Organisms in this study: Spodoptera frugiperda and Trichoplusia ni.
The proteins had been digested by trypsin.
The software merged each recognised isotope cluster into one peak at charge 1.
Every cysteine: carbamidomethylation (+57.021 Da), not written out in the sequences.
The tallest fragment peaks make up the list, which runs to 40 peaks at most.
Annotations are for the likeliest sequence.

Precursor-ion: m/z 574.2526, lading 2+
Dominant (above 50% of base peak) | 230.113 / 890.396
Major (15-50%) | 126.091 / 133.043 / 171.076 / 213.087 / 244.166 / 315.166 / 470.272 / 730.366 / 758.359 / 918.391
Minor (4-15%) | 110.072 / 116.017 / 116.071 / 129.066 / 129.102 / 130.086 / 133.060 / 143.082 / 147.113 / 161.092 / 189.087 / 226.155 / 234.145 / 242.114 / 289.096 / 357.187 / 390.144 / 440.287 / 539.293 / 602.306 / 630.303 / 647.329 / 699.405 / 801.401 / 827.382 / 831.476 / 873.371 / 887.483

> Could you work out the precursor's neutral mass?
Evaluating 2 × (m/z − 1.00728) gives 1146.491 Da.

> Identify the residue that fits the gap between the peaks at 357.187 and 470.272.
Measured gap 113.085 versus residue mass 113.084: a match to leucine or isoleucine (L/I).

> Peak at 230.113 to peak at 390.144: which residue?
A gap of 160.031 fits cysteine (C) with carbamidomethylation, residue mass 160.031.

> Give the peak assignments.
immonium C(cam) at 133.043 | y1 at 133.060 | y2-NH3 at 213.087 | y2 at 230.113 | b3 at 357.187 | y3 at 390.144 | b4 at 470.272 | a5 at 602.306 | b5 at 630.303 | a6 at 730.366 | b6 at 758.359 | a7 at 890.396 | b7 at 918.391

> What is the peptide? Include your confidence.
RAELCQCPN [0.99]

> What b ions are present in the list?
b3, b4, b5, b6 and b7.

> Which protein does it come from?
Translocation protein SEC63 homolog (LOC118281641, A0A9R0ESW4, Spodoptera frugiperda), residues 46 to 54 (shared; other genes: 2).

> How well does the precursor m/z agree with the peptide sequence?
Using the theoretical m/z of 574.2528, one obtains an error of -0.3 ppm.

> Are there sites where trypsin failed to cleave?
The chain stayed uncut after R1, which makes 1.